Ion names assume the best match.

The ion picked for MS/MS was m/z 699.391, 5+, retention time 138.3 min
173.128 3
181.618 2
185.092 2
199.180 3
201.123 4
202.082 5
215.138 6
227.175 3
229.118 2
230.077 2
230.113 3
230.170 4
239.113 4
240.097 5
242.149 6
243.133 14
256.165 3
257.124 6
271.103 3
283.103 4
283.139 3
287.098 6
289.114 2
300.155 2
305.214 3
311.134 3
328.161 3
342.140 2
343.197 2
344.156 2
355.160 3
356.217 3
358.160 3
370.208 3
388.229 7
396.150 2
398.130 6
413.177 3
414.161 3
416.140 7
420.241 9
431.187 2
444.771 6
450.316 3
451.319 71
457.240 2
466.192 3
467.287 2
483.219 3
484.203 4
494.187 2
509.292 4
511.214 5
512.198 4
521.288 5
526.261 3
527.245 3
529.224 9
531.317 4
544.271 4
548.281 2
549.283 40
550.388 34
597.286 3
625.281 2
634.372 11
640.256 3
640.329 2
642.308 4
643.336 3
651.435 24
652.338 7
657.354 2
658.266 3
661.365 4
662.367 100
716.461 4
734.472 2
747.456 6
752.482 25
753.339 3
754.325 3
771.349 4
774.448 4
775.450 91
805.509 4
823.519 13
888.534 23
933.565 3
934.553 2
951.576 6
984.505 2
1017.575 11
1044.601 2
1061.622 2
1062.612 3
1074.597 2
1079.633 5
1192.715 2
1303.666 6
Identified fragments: 451.32 is y1 +K[TMTpro], 550.39 is y2 +V, 651.44 is y3 +T, 752.48 is y4 +T, 823.52 is y5 +A, 951.58 is y6 +Q, 1079.63 is y7 +Q, 1192.72 is y8 +I, 420.24 is b1 +[TMTpro]-D, 549.28 is b2 +E, 662.37 is b3 +L, 775.45 is b4 +I, 888.53 is b5 +L, 1017.58 is b6 +E, 1074.60 is b7 +G, 1303.67 is b9 +ND, 734.47 is y4-18, 805.51 is y5-18, 933.57 is y6-18, 934.55 is y6-17, 467.29 is y6-18^2, 1061.62 is y7-18, 1062.61 is y7-17, 531.32 is y7-18^2, 521.29 is a2, 634.37 is a3, 747.46 is a4, 173.13 is int. TV-28, 199.18 is int. LI-28, 201.12 is int. TV, 202.08 is int. SN, 215.14 is int. EL-28, 227.18 is int. LI, 229.12 is int. DI, 230.08 is int. ND, 230.11 is int. SAA, 242.15 is int. IQ, 243.13 is int. EL, 256.17 is int. AAL, 257.12 is int. QQ, 271.10 is int. SNS-18, 287.10 is int. GND, 289.11 is int. SNS, 300.16 is int. LEG, 328.16 is int. QQA, 343.20 is int. SAAL, 344.16 is int. NSAA, 356.22 is int. ELI, 358.16 is int. DIE, 370.21 is int. IQQ, 416.14 is int. EGND, 305.21 is cleaved tag
Top hit: [TMTpro]-DELILEGNDIELVSNSAALIQQATTVK[TMTpro] (0.99)
Elemental formula: C140[13C]14H260N34[15N]4O52
Theoretical neutral mass: 3491.9220 Da
Bond coverage: 16 of 26
Protein match: Large ribosomal subunit protein uL6 (RPL9, P32969)
Organism: Homo sapiens
Precursor neutral mass: 3491.919 Da

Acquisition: The origin of the sample is Homo sapiens. Urea lysis, reduction/alkylation, LysC/trypsin digestion, TMT16 labelling, pooling, Fe-NTA phosphopeptide enrichment, StageTip desalting; hrMS2 on Orbitrap Eclipse (flow-through fractionated by basic reverse phase for RTS-SPS-MS3). Recorded for this sample: strain: RPE1; material: cells; tmt mix: wild type and Cdh1 mutant, barasertib and untreated. Protease: trypsin. Note that the data were acquired on Orbitrap Eclipse with HCD fragmentation.